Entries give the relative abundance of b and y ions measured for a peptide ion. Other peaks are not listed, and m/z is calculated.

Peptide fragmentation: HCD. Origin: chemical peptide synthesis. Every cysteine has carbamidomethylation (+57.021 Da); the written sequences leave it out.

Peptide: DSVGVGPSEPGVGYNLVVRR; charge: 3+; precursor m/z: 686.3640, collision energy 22
203.07 [2] [b2]
302.13 [3] [b3]
359.16 [14] [b4]
458.22 [13] [b5]
515.25 [4] [b6]
615.36 [4] [y11^2]
771.92 [35] [y14^2]
800.43 [100] [y15^2]
849.97 [11] [y16^2]
878.48 [30] [y17^2]
928.01 [1] [y18^2]

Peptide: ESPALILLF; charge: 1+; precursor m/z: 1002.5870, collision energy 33
279.17 [15] [y2]
314.13 [7] [b3]
385.17 [32] [b4]
498.26 [100] [b5]
611.34 [88] [b6]
724.42 [48] [b7]
837.51 [19] [b8]

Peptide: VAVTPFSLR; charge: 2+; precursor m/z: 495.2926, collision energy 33
171.11 [48] [b2]
175.12 [5] [y1]
270.18 [13] [b3]
288.20 [1] [y2]
310.18 [32] [y5^2]
360.71 [7] [y6^2]
371.23 [7] [b4]
375.24 [4] [y3]
522.30 [8] [y4]
619.36 [100] [y5]
720.40 [53] [y6]
819.47 [51] [y7]
890.51 [23] [y8]

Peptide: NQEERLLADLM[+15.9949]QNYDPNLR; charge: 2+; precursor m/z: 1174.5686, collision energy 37
175.12 [10] [y1]
243.11 [4] [b2]
288.20 [2] [y2]
372.15 [2] [b3]
499.30 [100] [y4]
657.30 [4] [b5]
883.46 [1] [b7]
954.50 [2] [b8]
1019.49 [1] [y8]
1069.53 [21] [b9]
1182.61 [2] [b10]

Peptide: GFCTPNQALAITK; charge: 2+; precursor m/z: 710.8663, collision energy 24
147.11 [3] [y1]
205.10 [14] [b2]
248.16 [20] [y2]
361.24 [8] [y3]
365.13 [31] [b3]
432.28 [12] [y4]
466.18 [10] [b4]
478.28 [18] [y9^2]
528.81 [6] [y10^2]
545.37 [5] [y5]
608.82 [30] [y11^2]
616.40 [5] [y6]
682.36 [1] [y12^2]
744.46 [2] [y7]
858.50 [4] [y8]
955.56 [100] [y9]
989.45 [2] [b9]
1056.60 [33] [y10]
1060.49 [2] [b10]
1173.57 [3] [b11]
1216.64 [8] [y11]